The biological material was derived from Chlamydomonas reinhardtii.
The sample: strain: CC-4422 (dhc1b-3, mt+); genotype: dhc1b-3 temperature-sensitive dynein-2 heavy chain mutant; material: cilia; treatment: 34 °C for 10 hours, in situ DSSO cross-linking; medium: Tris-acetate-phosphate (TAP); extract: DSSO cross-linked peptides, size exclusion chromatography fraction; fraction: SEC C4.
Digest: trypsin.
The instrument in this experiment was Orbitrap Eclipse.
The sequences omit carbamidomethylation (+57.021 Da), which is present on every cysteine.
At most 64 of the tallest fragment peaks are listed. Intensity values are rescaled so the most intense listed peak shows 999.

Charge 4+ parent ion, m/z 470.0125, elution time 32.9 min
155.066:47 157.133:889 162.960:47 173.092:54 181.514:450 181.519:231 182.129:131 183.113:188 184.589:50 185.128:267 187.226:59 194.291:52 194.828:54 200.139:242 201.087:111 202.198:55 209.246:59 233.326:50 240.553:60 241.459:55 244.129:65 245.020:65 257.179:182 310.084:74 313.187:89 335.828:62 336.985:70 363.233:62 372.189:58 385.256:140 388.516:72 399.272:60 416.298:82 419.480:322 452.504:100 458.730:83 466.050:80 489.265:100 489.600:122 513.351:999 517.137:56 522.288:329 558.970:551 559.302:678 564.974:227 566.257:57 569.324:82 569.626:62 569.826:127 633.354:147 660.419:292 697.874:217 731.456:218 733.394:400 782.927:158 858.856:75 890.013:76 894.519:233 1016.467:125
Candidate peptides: {"ALQVAEQDKYAFPLRK": 0.99}
Modified residues: none
Calculated mass: 1876.0207 Da
Precursor mass error: +0.1 ppm
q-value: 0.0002
Protein match: Galactokinase (CHLRE_17g732300v5, A0A2K3CR25)
Location: 362-377
Species: Chlamydomonas reinhardtii
Order not shown by the fragments: A1-L2, D8-K9, L14-K16
Fragment ions:
416.30 y3
513.35 y4
257.18 y4²⁺
660.42 y5
731.46 y6
894.52 y7
569.32 y9²⁺
633.35 y10²⁺
697.87 y11²⁺
733.39 y12²⁺
489.27 y12³⁺
782.93 y13²⁺
522.29 y13³⁺
564.97 y14³⁺
185.13 b2
313.19 b3
399.27 y3-NH3
200.14 y3-NH3²⁺
157.13 a2
173.09 internal-AE-CO
201.09 internal-AE
244.13 internal-DK
372.19 internal-QDK
489.60 y12³⁺ 13C